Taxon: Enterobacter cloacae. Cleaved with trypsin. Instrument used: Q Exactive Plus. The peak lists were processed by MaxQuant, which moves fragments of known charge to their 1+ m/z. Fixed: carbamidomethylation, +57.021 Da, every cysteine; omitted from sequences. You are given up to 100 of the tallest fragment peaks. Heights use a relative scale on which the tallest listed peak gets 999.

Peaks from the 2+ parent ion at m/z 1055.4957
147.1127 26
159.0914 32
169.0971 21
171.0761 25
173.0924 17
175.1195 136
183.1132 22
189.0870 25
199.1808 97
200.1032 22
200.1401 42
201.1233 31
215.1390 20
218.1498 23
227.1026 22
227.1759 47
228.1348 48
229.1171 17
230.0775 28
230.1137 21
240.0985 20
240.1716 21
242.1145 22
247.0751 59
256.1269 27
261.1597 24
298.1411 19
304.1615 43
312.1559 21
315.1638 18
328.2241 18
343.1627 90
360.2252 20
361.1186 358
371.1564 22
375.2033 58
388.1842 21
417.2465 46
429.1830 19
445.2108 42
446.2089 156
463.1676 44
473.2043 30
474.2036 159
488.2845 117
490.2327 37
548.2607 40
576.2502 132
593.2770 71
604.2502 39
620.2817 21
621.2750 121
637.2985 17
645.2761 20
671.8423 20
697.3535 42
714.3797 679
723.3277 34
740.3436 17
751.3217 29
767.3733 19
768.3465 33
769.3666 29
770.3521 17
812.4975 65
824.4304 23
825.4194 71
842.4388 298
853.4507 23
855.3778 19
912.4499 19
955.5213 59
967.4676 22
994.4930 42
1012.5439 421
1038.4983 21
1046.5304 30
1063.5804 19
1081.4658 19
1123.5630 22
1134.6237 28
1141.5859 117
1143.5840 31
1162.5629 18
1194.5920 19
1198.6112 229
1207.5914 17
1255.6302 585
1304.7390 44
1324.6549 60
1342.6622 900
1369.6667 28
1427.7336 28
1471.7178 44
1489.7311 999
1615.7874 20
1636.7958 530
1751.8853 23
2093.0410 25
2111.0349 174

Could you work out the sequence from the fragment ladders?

Taking the precursor at m/z 1055.4957 with its charge of 2+, we get a neutral mass of 2108.977 Da.

Stepping through the y ions from the C-terminus, beginning from water plus a proton (19.018):
y1 175.1195: +156.1017 = R
y2 304.1615: +129.0420 = E
y3 417.2465: +113.0850 = L/I
y4 488.2845: +71.0380 = A
y6 714.3797: +226.0952 = a mass that would fit E + P
y7 842.4388: +128.0591 = Q
y8 955.5213: +113.0825 = L/I
y9 1012.5439: +57.0226 = G
y10 1141.5859: +129.0420 = E
y11 1198.6112: +57.0253 = G
y12 1255.6302: +57.0190 = G
y13 1342.6622: +87.0320 = S
y14 1489.7311: +147.0689 = F
y15 1636.7958: +147.0647 = F
From the final y ion to the full peptide (MH+): 473.19 = an open gap

b series, reading in from the N-terminus, initial value a proton (1.007):
b2 247.0751: +246.0678 = a mass that would fit D + M
b3 361.1186: +114.0435 = N
b4 474.2036: +113.0850 = L/I
b5 621.2750: +147.0714 = F
b6 768.3465: +147.0715 = F
b7 855.3778: +87.0313 = S

So far the sequence reads (246.0678 Da)NLFFSGGEGLQ(226.0952 Da)ALER, with masses in place of the unread parts. Mass does not tell L from I, so L stands for either.

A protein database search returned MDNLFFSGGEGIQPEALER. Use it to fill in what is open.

MD accounts for the 246.0678 gap (calc. 246.067).
PE accounts for the 226.0952 gap (calc. 226.095).
Total: 2108.984 Da calculated, 2108.977 Da from the precursor.

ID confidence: 99%
Identified fragments: y(1) 175.1195, internal-NL-CO 200.1401, internal-PE 227.1026, internal-NL 228.1348, internal-DN 230.0775, b(2) 247.0751, internal-LF 261.1597, internal-PEA 298.1411, y(2) 304.1615, internal-DNL 343.1627, b(3) 361.1186, internal-NLF 375.2033, y(3) 417.2465, a(4) 446.2089, b(4) 474.2036, y(4) 488.2845, internal-DNLF 490.2327, a(5) 593.2770, b(5)-NH3 604.2502, b(5) 621.2750, y(6)-NH3 697.3535, y(6) 714.3797, a(6) 740.3436, b(6) 768.3465, y(7)-H2O 824.4304, y(7)-NH3 825.4194, y(7) 842.4388, b(7) 855.3778, y(8) 955.5213, y(9) 1012.5439, y(10) 1141.5859, y(11) 1198.6112, y(12) 1255.6302, y(13)-H2O 1324.6549, y(13) 1342.6622, y(14)-H2O 1471.7178, y(14) 1489.7311, y(15) 1636.7958